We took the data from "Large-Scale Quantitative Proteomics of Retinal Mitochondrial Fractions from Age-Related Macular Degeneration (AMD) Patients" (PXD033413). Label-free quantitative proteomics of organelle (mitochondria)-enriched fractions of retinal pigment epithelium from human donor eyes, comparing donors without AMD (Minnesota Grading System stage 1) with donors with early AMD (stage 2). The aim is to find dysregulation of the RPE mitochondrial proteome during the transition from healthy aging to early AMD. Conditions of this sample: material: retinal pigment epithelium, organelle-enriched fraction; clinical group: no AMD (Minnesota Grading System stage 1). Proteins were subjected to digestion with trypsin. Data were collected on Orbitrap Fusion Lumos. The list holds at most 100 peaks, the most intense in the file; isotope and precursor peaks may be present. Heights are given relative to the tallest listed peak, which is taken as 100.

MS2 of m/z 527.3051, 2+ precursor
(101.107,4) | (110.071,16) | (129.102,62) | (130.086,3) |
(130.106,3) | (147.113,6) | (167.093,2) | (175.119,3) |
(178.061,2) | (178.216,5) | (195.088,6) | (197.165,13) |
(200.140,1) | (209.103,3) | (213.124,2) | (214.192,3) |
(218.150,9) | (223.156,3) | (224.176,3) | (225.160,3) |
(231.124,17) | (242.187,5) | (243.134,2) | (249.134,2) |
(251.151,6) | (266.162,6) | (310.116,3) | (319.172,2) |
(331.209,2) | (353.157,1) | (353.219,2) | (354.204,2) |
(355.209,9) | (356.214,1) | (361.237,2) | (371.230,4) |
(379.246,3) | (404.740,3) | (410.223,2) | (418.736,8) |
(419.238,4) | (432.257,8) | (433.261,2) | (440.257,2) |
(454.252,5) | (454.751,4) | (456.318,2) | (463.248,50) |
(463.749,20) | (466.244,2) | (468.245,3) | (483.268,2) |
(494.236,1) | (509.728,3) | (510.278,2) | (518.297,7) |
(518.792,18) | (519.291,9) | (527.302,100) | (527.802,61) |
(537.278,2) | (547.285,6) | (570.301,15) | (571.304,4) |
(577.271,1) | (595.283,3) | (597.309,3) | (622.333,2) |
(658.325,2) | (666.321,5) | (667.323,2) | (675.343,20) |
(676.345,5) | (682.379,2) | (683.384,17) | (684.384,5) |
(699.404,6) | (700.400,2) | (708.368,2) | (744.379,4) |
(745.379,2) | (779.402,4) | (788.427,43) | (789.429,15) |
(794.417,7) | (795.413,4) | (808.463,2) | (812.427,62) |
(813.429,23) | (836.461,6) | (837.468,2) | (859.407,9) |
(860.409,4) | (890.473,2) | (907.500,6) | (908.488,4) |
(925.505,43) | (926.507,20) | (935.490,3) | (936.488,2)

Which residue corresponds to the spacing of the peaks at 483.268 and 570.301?
The match is serine (S): gap 87.033, residue mass 87.032.

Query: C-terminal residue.
Lysine, K.

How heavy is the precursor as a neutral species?
With 1.00728 as the proton mass, (m/z − 1.00728) × 2 = 1052.596 Da.

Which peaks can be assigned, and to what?
147.113 is y1; 218.150 is y2; 355.209 is y3; 483.268 is y4; 570.301 is y5; 683.384 is y6; 812.427 is y7; 925.505 is y8; 242.187 is b2; 371.230 is b3; 699.404 is b6; 836.461 is b7; 418.736 is b7++; 907.500 is b8; 454.252 is b8++; 129.102 is y1-H2O; 130.086 is y1-NH3; 200.140 is y2-H2O; 466.244 is y4-NH3; 794.417 is y7-H2O; 908.488 is y8-NH3; 224.176 is b2-H2O; 225.160 is b2-NH3; 353.219 is b3-H2O; 354.204 is b3-NH3; 682.379 is b6-NH3; 410.223 is b7-NH3++; 890.473 is b8-NH3; 101.107 is a1; 214.192 is a2; 808.463 is a7; 518.297 is parent-H2O++; 518.792 is parent-NH3++; 209.103 is int(HA); 243.134 is int(IE); 353.157 is int(SQH); 110.071 is imm H; 130.106 is y1-H2O M+1; 356.214 is y3 M+1; 419.238 is b7++ M+1; 454.751 is b8++ M+1; 519.291 is parent-NH3++ M+1; 571.304 is y5 M+1; 684.384 is y6 M+1; 700.400 is b6 M+1; 795.413 is y7-H2O M+1; 813.429 is y7 M+1; 837.468 is b7 M+1; 926.507 is y8 M+1

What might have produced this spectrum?
KIEISQHAK
Probability correct: 0.99
Likely interfering peptide: KHLQDLSGR (2+, m/z 527.29): 175.119 is y1; 266.162 is b2; 319.172 is y3; 379.246 is b3; 432.257 is y4; 547.285 is y5; 622.333 is b5; 675.343 is y6; 788.427 is y7